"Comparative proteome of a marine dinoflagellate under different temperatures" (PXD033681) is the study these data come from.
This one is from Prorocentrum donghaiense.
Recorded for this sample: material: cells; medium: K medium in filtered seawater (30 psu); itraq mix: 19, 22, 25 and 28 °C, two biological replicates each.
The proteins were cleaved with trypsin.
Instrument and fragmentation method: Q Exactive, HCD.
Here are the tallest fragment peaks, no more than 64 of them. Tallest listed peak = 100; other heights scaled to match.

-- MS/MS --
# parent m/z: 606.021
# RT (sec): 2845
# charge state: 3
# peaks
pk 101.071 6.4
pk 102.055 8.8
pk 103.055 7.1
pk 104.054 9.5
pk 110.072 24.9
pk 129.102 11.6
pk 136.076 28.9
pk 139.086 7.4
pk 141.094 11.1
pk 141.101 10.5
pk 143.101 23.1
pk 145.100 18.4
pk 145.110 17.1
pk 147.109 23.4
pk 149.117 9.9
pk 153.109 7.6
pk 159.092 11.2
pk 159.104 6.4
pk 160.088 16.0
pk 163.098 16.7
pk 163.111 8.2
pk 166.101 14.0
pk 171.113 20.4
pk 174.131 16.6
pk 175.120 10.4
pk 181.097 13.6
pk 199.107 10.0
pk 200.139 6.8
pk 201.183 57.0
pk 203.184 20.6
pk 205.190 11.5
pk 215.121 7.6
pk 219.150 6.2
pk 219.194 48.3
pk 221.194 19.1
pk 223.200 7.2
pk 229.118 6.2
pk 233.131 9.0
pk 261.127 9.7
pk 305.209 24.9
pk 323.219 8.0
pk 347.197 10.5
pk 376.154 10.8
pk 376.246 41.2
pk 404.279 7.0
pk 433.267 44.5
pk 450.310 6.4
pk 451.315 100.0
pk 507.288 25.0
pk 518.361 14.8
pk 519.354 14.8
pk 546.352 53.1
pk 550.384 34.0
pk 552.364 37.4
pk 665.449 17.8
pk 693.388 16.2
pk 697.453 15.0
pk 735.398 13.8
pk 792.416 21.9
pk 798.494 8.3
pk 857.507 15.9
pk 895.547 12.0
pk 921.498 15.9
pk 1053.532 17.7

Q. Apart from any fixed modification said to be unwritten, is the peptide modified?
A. Yes. What should be reported: an iTRAQ 8-plex tag on the N-terminus, oxidation on M4 and an iTRAQ 8-plex tag on K11.

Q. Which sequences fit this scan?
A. (itraq8)-AGIM(ox)LDPTFVK(itraq8)
ID confidence: almost certain
Runners-up: -

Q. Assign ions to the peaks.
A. y1 451.315, b3 546.352, b2 433.267, b1 376.246, y2 550.384, tag ion 305.209, b4 693.388, b6 921.498, y3 697.453, a3 518.361, y5 895.547, internal-M(ox)LD 376.154, imm. M 104.054, y4 798.494

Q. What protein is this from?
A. Glyceraldehyde-3-phosphate dehydrogenase (GAPDH, T2B2L6), residues 279 to 289; it is shared, with other genes numbering 6.